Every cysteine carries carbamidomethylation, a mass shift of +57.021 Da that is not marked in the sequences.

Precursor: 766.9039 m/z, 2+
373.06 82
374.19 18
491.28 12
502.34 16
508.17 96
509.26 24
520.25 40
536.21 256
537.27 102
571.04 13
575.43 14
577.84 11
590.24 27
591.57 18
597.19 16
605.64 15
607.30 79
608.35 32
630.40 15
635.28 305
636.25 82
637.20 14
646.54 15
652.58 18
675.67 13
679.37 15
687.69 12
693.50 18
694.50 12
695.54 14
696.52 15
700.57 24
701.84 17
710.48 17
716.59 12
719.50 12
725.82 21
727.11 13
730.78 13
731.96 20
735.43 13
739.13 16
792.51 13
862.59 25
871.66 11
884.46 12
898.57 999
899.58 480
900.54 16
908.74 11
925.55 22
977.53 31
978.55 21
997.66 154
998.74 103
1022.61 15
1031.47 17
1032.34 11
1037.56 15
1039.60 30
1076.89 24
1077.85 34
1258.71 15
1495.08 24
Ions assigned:
ion	m/z
y8	898.57
y9 +V	997.66
b3 +(-17.03)-QFN	373.06
b4 +Y	536.21
b5 +V	635.28
a4	508.17
a5	607.30
b3 isotope	374.19
b4 isotope	537.27
b5 isotope	636.25
y8 isotope	899.58
y9 isotope	998.74
Best candidate: (-17.03)-QFNYVPAEVLIEK
P(correct): 99%
Mods: cyclisation to pyroglutamate on the N-terminus; Elemental formula: C73H109N15O21; Bond coverage: 3 of 12; Source protein: Thioredoxin domain-containing protein (mhp009, Q602E1)

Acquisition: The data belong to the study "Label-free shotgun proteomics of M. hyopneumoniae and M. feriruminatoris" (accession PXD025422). Organisms in this study: Mesomycoplasma hyopneumoniae 232 and Mycoplasma feriruminatoris. The protease here was trypsin. Note that the data were acquired on LTQ Orbitrap Velos with CID fragmentation. Expect fragment mass errors of up to 0.5 m/z.